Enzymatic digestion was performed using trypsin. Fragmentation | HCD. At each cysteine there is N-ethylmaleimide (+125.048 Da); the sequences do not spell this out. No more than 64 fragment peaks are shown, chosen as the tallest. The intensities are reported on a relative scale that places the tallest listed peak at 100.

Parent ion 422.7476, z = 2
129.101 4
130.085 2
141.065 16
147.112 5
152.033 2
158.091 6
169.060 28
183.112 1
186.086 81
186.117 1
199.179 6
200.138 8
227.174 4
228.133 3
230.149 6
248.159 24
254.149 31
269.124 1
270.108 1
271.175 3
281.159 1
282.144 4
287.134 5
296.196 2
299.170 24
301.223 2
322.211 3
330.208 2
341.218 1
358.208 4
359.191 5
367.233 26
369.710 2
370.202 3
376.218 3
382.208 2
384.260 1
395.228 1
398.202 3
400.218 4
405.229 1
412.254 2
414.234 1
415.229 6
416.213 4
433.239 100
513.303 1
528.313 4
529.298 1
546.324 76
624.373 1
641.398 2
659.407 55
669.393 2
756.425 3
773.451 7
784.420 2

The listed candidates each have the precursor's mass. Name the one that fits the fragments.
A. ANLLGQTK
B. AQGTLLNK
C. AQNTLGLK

A, peptide ANLLGQTK. Matched b and y ions stand at 11 for A, 2 for B and 2 for C.

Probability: 99%
What each peak is:
y1-H2O	129.101
y1-NH3	130.085
y1	147.112
a2	158.091
b2-NH3	169.060
b2	186.086
int LL-CO	199.179
int NL-CO	200.138
int LL	227.174
int NL	228.133
y2-H2O	230.149
y2	248.159
int GQT-H2O	269.124
a3	271.175
b3-H2O	281.159
b3-NH3	282.144
int GQT	287.134
b3	299.170
y6^2+	330.208
int NLL	341.218
y3-H2O	358.208
y3-NH3	359.191
y3	376.218
a4	384.260
b4-NH3	395.228
int LGQT	400.218
b4	412.254
prec-NH3^2+	414.234
y4-H2O	415.229
y4-NH3	416.213
y4	433.239
y5-H2O	528.313
y5-NH3	529.298
y5	546.324
y6-H2O	641.398
y6	659.407
y7-NH3	756.425
y7	773.451